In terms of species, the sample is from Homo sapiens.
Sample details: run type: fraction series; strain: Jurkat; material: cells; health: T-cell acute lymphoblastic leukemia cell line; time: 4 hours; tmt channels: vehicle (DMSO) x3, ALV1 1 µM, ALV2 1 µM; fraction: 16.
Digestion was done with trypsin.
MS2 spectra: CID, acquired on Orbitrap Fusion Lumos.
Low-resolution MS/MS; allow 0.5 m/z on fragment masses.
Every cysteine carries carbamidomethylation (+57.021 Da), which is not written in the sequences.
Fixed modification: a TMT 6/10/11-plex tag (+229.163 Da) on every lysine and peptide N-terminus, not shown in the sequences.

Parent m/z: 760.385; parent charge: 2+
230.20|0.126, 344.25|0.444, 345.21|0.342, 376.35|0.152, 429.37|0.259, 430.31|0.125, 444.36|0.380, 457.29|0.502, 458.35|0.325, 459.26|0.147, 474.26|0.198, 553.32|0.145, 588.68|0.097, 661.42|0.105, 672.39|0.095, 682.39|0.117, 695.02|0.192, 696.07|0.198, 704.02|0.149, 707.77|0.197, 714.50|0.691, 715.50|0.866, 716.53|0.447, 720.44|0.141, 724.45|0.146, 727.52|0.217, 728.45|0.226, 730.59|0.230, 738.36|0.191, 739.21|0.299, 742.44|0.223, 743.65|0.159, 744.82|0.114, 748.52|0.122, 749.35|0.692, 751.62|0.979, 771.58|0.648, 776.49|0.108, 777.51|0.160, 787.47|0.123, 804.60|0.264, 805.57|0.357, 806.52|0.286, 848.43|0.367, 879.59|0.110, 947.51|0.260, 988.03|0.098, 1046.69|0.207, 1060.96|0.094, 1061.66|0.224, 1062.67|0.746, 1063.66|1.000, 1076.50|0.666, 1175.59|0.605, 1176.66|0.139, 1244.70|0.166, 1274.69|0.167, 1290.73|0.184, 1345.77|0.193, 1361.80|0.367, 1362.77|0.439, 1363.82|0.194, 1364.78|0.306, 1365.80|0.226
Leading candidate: DECN(deam)VVEVVAR
Certainty: 99%
Explained intensity: 30%
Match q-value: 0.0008
Source protein: Nucleoplasmin-3 (NPM3, O75607)
Position in protein: 77-87
Stretches of unproven order: C3-N4
Interpreted peaks:
751.62 → p-H2O^2
749.35 → b4
1076.50 → b7
771.58 → y7
1175.59 → y10
444.36 → y4
848.43 → b5
947.51 → b6
1046.69 → y9
474.26 → b2
1345.77 → b10
1274.69 → b9
1176.66 → y10 isotope
672.39 → y6